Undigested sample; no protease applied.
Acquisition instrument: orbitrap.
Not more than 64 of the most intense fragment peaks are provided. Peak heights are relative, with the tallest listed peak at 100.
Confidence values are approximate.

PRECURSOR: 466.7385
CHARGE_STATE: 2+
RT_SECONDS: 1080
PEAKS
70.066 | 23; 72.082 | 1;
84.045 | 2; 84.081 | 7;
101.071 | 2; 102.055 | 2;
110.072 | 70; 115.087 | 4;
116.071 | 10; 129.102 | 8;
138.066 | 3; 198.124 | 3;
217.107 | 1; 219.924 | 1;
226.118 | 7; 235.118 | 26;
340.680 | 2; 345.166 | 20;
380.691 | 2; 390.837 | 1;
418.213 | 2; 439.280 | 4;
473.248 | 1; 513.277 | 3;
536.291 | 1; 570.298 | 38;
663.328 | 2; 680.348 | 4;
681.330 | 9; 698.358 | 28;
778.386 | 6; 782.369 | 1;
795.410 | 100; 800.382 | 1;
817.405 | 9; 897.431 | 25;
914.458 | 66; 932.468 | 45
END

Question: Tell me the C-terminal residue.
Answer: P, proline.

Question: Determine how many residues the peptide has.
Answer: A total of 9 residues.

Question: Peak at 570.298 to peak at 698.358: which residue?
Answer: The spacing comes out at 128.060. That corresponds to glutamine (Q), residue mass 128.059.

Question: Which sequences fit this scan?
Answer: HPQGPRGSP
Probability correct: 0.99
Other possibilities: none

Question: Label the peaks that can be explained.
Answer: y8+ 795.41; imm(H) 110.07; precursor+ 932.47; y6+ 570.30; y7+ 698.36; b2+ 235.12; imm(P) 70.07; b3-H2O+ 345.17; y1+ 116.07; y7-NH3+ 681.33; b8+ 817.41; int PQ 226.12; y8-NH3+ 778.39; y7-H2O+ 680.35; y5+ 513.28; int PQ-CO 198.12; imm(Q-NH3) 84.05; y7-H2O++ 340.68; imm(Q) 101.07; b2-H2O+ 217.11; b8-NH3+ 800.38; int PQGPR 536.29

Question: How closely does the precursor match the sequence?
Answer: Referenced to the computed m/z of 466.7385, the error is 0.0 ppm.